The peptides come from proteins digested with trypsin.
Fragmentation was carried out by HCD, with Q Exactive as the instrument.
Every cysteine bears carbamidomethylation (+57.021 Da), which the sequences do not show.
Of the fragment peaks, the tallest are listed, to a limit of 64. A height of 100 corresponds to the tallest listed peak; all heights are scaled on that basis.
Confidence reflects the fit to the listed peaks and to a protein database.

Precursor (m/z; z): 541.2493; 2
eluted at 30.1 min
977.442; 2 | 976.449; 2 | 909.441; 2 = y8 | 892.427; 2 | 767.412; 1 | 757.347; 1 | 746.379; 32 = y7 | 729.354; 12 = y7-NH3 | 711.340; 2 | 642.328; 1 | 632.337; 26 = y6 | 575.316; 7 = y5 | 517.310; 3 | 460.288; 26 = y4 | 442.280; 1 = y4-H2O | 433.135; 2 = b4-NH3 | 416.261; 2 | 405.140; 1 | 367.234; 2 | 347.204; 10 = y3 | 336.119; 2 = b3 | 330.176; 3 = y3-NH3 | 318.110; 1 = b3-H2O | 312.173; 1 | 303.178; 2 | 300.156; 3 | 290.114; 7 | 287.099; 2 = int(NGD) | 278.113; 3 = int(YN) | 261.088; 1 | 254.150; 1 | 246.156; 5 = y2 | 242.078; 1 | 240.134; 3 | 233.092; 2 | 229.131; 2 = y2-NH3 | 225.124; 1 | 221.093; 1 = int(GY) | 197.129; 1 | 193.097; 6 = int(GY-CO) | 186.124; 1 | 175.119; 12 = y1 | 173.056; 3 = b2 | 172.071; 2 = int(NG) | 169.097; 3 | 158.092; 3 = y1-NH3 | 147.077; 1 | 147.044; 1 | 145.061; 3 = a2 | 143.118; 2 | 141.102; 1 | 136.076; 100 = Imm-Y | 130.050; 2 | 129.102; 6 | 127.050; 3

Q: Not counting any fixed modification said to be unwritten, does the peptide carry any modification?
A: No reportable modification.

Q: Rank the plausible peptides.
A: DGYNGDLTAR, probability 0.99

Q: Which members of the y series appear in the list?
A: y1, y2, y3, y4, y5, y6, y7 and y8.